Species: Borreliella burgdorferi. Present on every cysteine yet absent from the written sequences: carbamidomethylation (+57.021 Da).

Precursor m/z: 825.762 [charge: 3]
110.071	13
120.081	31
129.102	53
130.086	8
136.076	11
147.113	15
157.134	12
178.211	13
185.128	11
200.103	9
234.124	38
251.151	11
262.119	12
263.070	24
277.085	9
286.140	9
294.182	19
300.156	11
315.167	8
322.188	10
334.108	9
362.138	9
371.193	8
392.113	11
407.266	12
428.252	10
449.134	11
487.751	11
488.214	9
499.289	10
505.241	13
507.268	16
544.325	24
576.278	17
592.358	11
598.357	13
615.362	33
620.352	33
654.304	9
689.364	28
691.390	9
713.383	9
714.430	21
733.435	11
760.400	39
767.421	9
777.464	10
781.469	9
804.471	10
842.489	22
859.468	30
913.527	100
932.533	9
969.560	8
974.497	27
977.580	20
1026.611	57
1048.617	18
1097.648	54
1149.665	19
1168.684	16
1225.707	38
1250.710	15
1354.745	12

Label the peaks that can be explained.
- 110.071: imm(H)
- 120.081: imm(F)
- 129.102: y(1)-H2O
- 130.086: y(1)-NH3
- 147.113: y(1)
- 157.134: int(AL-CO)
- 185.128: int(AL)
- 200.103: int(AQ)
- 234.124: a(2)
- 251.151: int(HI)
- 262.119: b(2)
- 263.070: int(DM[Oxidation])
- 277.085: int(M[Oxidation]E)
- 286.140: int(AVD)
- 294.182: y(2)
- 300.156: int(DAL)
- 315.167: int(KDA)
- 322.188: int(AHI)
- 334.108: int(M[Oxidation]EG)
- 362.138: int(VDM[Oxidation])
- 371.193: int(DALA)
- 392.113: int(DM[Oxidation]E)
- 407.266: y(3)
- 428.252: int(KDAL)
- 449.134: int(DM[Oxidation]EG)
- 487.751: b(9)^2+
- 488.214: b(4)-NH3
- 505.241: b(4)
- 544.325: y(4)
- 576.278: b(5)
- 615.362: y(5)
- 654.304: b(12)^2+
- 689.364: b(6)
- 714.430: y(6)
- 760.400: b(7)
- 842.489: y(7)
- 859.468: b(8)
- 913.527: y(8)
- 974.497: b(9)
- 1026.611: y(9)
- 1097.648: y(10)
- 1168.684: y(11)
- 1225.707: y(12)
- 1354.745: y(13)

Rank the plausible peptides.
NFKDALAVDM[Oxidation]EGAAIAQVAHIFK
Estimated probability: 99%
Also possible: n/a